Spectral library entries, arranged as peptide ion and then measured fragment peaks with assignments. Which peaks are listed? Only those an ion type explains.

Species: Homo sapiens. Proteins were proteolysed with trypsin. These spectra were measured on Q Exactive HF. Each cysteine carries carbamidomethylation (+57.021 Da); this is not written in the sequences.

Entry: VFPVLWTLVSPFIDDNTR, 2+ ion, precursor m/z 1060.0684
159.092;0.527 = Imm-W
169.134;0.644 = PV-CO internal
175.119;0.158 = y1
197.128;0.962 = PV internal
219.150;0.122 = a2
247.144;0.429 = b2
310.214;0.869 = PVL internal
344.194;0.246 = b3
390.211;0.263 = y3
505.235;0.239 = y4
742.433;0.125 = b6
977.466;0.759 = y8
1064.503;1.000 = y9
1163.572;0.953 = y10
1276.667;0.215 = y11
1377.690;0.771 = y12
1563.776;0.609 = y13
1676.837;0.271 = y14
Posterior probability: 99%

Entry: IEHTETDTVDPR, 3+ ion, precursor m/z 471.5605
158.092;0.026 = y1-NH3
175.119;0.273 = y1
215.139;0.047 = a2
243.135;0.018 = b2
254.160;0.014 = y2-H2O
255.144;0.046 = y2-NH3
272.171;1.000 = y2
294.163;0.019 = y5 2+
368.153;0.013 = EHT internal
380.191;0.058 = b3
387.197;0.050 = y3
463.227;0.018 = b4-H2O
486.260;0.016 = y4
592.263;0.019 = b5-H2O
702.341;0.017 = y6
826.362;0.026 = b7
909.388;0.027 = b8-H2O
Posterior probability: 99%

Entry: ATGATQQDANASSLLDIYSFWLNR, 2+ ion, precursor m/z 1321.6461
155.081;0.054 = b2-H2O
175.119;0.325 = y1
200.140;0.075 = LN-CO internal
212.103;0.242 = b3-H2O
228.134;0.090 = LN internal
230.113;0.269 = b3
257.124;0.063 = QQ internal
272.134;0.075 = y2-NH3
289.163;0.288 = y2
301.152;0.136 = b4
344.157;0.065 = ANAS internal
358.170;0.085 = TQQ internal
359.194;0.340 = ASSL internal
384.185;0.099 = b5-H2O
402.245;0.365 = y3
429.207;0.053 = ATQQ internal
512.242;0.159 = b6-H2O
530.255;0.079 = b6
588.323;0.646 = y4
640.305;0.084 = b7-H2O
735.393;0.310 = y5
755.335;0.068 = b8-H2O
773.342;0.161 = b8
822.426;0.795 = y6
826.372;0.052 = b9-H2O
985.487;1.000 = y7
1012.440;0.061 = b11-NH3
1029.455;0.169 = b11
1098.578;0.811 = y8
1213.604;0.792 = y9
1326.682;0.676 = y10
1439.766;0.381 = y11
1526.809;0.617 = y12
1613.833;0.948 = y13
1684.867;0.587 = y14
1798.909;0.499 = y15
1869.963;0.371 = y16
1984.958;0.535 = y17
2096.005;0.158 = y18-NH3
Posterior probability: 99%

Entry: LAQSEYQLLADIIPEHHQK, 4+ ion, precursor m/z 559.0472
147.113;0.074 = y1
157.134;0.120 = a2
185.128;0.156 = b2
257.161;0.040 = y2-H2O
258.144;0.059 = y2-NH3
300.154;0.520 = LAD internal
313.189;0.058 = b3
364.160;0.037 = PEH internal
388.193;0.063 = y6 2+
412.230;0.156 = y3
413.239;0.238 = LLAD internal
501.221;0.061 = PEHH internal
511.254;0.043 = b5-H2O
529.260;0.071 = b5
549.288;0.184 = y4
629.277;0.061 = PEHHQ internal
692.319;0.043 = b6
757.362;0.032 = y6-H2O
775.386;1.000 = y6
820.383;0.051 = b7
888.466;0.168 = y7
1001.560;0.047 = y8
1116.589;0.045 = y9
Posterior probability: 99%